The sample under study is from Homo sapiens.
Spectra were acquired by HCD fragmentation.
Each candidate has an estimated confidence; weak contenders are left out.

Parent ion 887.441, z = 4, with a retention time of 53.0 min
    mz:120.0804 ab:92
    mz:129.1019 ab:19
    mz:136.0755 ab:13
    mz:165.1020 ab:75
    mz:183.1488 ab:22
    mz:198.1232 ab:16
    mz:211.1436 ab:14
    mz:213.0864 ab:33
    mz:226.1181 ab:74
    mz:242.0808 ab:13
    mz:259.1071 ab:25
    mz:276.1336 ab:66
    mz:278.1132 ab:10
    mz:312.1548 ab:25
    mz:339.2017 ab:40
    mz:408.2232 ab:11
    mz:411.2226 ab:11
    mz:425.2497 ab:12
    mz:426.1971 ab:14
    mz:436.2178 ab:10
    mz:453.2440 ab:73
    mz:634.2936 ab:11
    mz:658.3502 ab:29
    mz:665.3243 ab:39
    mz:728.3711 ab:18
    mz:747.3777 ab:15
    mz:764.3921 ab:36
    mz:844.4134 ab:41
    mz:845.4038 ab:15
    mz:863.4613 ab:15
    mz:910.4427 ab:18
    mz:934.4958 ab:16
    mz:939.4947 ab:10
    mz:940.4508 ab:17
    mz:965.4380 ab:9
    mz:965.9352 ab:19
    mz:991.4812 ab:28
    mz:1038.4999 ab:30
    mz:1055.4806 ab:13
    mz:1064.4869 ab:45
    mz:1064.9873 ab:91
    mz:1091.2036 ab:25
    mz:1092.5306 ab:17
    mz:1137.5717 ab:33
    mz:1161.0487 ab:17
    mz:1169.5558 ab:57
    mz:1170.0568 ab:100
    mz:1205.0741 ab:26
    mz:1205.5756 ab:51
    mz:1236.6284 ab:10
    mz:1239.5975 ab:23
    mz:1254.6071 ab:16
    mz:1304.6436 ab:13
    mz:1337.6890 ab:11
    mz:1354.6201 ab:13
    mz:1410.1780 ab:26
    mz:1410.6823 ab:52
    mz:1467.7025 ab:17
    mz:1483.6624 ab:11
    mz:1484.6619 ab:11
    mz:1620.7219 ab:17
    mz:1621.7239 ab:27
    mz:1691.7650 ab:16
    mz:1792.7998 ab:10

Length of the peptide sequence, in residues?
Its length is 32 residues.

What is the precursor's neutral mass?
The calculation (m/z − 1.00728) × 4 returns 3545.735 Da.

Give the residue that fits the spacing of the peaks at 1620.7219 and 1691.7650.
For a gap of 71.0431, the match is alanine (A), with residue mass 71.0371.

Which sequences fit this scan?
  FQPQLNPDVVAPLPTHTAHEDFTFGESRPELG | confident

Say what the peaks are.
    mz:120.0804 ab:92 [immonium F]
    mz:129.1019 ab:19 [none]
    mz:136.0755 ab:13 [none]
    mz:165.1020 ab:75 [none]
    mz:183.1488 ab:22 [none]
    mz:198.1232 ab:16 [none]
    mz:211.1436 ab:14 [none]
    mz:213.0864 ab:33 [none]
    mz:226.1181 ab:74 [none]
    mz:242.0808 ab:13 [none]
    mz:259.1071 ab:25 [b2-NH3]
    mz:276.1336 ab:66 [b2]
    mz:278.1132 ab:10 [none]
    mz:312.1548 ab:25 [internal-PDV]
    mz:339.2017 ab:40 [internal-PQL]
    mz:408.2232 ab:11 [none]
    mz:411.2226 ab:11 [internal-PDVV]
    mz:425.2497 ab:12 [none]
    mz:426.1971 ab:14 [internal-NPDV]
    mz:436.2178 ab:10 [none]
    mz:453.2440 ab:73 [internal-PQLN]
    mz:634.2936 ab:11 [none]
    mz:658.3502 ab:29 [y6]
    mz:665.3243 ab:39 [internal-PQLNPD]
    mz:728.3711 ab:18 [b6]
    mz:747.3777 ab:15 [none]
    mz:764.3921 ab:36 [none]
    mz:844.4134 ab:41 [y8]
    mz:845.4038 ab:15 [none]
    mz:863.4613 ab:15 [none]
    mz:910.4427 ab:18 [none]
    mz:934.4958 ab:16 [none]
    mz:939.4947 ab:10 [none]
    mz:940.4508 ab:17 [b8]
    mz:965.4380 ab:9 [y17^2]
    mz:965.9352 ab:19 [y17^2 iso1]
    mz:991.4812 ab:28 [y9]
    mz:1038.4999 ab:30 [none]
    mz:1055.4806 ab:13 [y19-H2O^2]
    mz:1064.4869 ab:45 [y19^2]
    mz:1064.9873 ab:91 [y19^2 iso1]
    mz:1091.2036 ab:25 [y30^3]
    mz:1092.5306 ab:17 [y10]
    mz:1137.5717 ab:33 [none]
    mz:1161.0487 ab:17 [y21-NH3^2]
    mz:1169.5558 ab:57 [y21^2]
    mz:1170.0568 ab:100 [y21^2 iso1]
    mz:1205.0741 ab:26 [y22^2]
    mz:1205.5756 ab:51 [y22^2 iso1]
    mz:1236.6284 ab:10 [none]
    mz:1239.5975 ab:23 [y11]
    mz:1254.6071 ab:16 [y23^2]
    mz:1304.6436 ab:13 [none]
    mz:1337.6890 ab:11 [none]
    mz:1354.6201 ab:13 [y12]
    mz:1410.1780 ab:26 [y26^2]
    mz:1410.6823 ab:52 [y26^2 iso1]
    mz:1467.7025 ab:17 [none]
    mz:1483.6624 ab:11 [y13]
    mz:1484.6619 ab:11 [y13 iso1]
    mz:1620.7219 ab:17 [y14]
    mz:1621.7239 ab:27 [y14 iso1]
    mz:1691.7650 ab:16 [y15]
    mz:1792.7998 ab:10 [y16]

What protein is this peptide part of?
Enhancer of mRNA-decapping protein 4 (EDC4, Q6P2E9), residues 523 to 554.